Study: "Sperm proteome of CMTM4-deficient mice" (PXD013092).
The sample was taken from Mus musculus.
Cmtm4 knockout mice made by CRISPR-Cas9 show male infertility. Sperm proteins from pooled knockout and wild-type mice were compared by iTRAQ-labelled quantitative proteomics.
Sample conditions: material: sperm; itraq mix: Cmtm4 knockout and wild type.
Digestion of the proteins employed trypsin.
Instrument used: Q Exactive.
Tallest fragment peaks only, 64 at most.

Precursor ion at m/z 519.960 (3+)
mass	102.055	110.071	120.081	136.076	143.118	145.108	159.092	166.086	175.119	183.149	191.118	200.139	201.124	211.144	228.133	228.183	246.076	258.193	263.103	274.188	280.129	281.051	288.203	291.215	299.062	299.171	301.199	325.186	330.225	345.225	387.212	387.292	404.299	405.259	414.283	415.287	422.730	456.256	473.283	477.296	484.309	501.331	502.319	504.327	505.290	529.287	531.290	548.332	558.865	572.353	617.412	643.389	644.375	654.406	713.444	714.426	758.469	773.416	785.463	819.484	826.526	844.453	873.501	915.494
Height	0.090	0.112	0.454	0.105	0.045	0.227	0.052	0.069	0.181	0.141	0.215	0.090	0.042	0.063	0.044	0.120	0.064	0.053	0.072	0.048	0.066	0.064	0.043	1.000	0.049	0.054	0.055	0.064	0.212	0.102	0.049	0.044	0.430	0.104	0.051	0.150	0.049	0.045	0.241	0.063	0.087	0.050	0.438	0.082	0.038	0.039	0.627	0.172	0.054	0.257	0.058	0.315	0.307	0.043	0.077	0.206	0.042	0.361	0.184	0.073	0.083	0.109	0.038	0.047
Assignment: [iTRAQ4plex]-LASDIEAAAVQAVR
Est. probability: 0.99
Next best: none found
Monoisotopic mass: 1556.8644 Da | Matched intensity: 39% | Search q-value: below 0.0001 | Precursor neutral mass: 1556.858 Da
Peak assignments: 102.055 -> imm. E | 145.108 -> cleaved tag | 175.119 -> y1 | 258.193 -> b1 | 274.188 -> y2 | 299.171 -> int(AVQ) | 345.225 -> y3 | 456.256 -> y4-NH3 | 473.283 -> y4 | 505.290 -> y10-H2O++ | 531.290 -> b4 | 572.353 -> y5 | 643.389 -> y6 | 644.375 -> b5 | 714.426 -> y7 | 773.416 -> b6 | 785.463 -> y8 | 844.453 -> b7 | 915.494 -> b8